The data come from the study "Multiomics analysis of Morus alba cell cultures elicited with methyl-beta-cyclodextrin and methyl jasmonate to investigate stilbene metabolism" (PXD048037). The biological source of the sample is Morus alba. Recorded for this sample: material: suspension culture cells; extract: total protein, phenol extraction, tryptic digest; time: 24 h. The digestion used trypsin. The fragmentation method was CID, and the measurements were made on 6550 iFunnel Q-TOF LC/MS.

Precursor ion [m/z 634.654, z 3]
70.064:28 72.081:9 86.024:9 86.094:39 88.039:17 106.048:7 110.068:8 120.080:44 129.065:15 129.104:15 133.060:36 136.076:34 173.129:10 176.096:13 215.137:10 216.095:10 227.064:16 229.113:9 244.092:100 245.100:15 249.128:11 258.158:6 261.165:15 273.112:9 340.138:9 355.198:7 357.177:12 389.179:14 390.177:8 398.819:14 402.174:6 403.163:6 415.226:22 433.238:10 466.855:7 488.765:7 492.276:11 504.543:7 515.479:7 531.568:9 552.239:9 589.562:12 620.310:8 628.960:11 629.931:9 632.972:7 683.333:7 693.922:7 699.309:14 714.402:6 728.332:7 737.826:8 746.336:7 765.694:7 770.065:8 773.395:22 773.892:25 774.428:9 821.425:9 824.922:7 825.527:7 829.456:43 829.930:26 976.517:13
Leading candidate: DQIGTFTYFPSTLFHK - strong
Calculated monoisotopic mass: 1900.9359 Da; Matched intensity: 53%; Bond coverage: 4 of 15; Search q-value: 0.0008
Labelled peaks: 829.456 (y_7); 415.226 (y_7^2+); 976.517 (y_8 +F); 488.765 (y_8^2+); 773.395 (y_13^2+); 829.930 (y_14^2+ +I); 244.092 (b_2 +DQ); 357.177 (b_3 +I); 714.402 (y_6-18); 821.425 (y_14-17^2+); 227.064 (b_2-17); 746.336 (b_7-17); 88.039 (a_1); 216.095 (a_2); 215.137 (internal TL); 70.064 (imm(P)); 86.094 (imm(L/I)); 120.080 (imm(F)); 136.076 (imm(Y)); 773.892 (y_13^2+ 13C)